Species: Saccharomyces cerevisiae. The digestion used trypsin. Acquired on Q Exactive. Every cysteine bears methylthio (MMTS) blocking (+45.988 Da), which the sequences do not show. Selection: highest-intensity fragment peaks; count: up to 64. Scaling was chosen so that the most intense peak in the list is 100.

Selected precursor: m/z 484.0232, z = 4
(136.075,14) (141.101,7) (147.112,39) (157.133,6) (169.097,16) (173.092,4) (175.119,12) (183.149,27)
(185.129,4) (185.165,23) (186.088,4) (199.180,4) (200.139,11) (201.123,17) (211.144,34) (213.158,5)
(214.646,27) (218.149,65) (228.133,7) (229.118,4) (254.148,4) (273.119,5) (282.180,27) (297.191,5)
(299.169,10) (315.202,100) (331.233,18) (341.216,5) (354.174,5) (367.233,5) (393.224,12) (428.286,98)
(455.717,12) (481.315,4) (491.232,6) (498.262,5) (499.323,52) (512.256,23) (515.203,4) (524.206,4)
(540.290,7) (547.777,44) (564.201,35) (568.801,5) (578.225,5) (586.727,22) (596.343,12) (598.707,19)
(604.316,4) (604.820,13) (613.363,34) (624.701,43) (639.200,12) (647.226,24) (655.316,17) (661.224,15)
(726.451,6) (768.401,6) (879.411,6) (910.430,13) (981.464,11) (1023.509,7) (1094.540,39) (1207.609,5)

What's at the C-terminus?
K, lysine.

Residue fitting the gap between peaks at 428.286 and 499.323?
The residue matching the gap of 71.037 is alanine (A), residue mass 71.037.

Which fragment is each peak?
mz,ion
147.112,y1 +K
218.149,y2 +A
428.286,y4 +LP
214.646,y4^2+
499.323,y5 +A
613.363,y6 +N
726.451,y7 +L
315.202,b3 +SKV
910.430,b8
455.717,b8^2+
1023.509,b9 +L
512.256,b9^2+
1094.540,b10 +A
547.777,b10^2+
1207.609,b11 +L
604.316,b11^2+
540.290,b15^3+
200.139,y2-H2O
201.123,y2-NH3
596.343,y6-NH3
297.191,b3-H2O
141.101,internal-PA-CO
157.133,internal-LA-CO
169.097,internal-PA
183.149,internal-LP-CO
185.129,internal-LA
186.088,internal-NA
211.144,internal-LP
228.133,internal-LN
229.118,internal-VE
282.180,internal-ALP
299.169,internal-LNA
341.216,internal-LLN

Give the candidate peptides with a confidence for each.
SKVEHEAELALLNALPAK
Confidence: 0.99
Runners-up: none in contention

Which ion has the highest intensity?
Peak at m/z 315.202, assigned b3: the first 3 residues (SKV), charge 1+.

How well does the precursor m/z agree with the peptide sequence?
Since the calculated m/z is 484.0243, the error works out to -2.2 ppm.

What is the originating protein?
Nuclear GTP-binding protein NUG1 (NUG1, P40010), residues 350 to 367.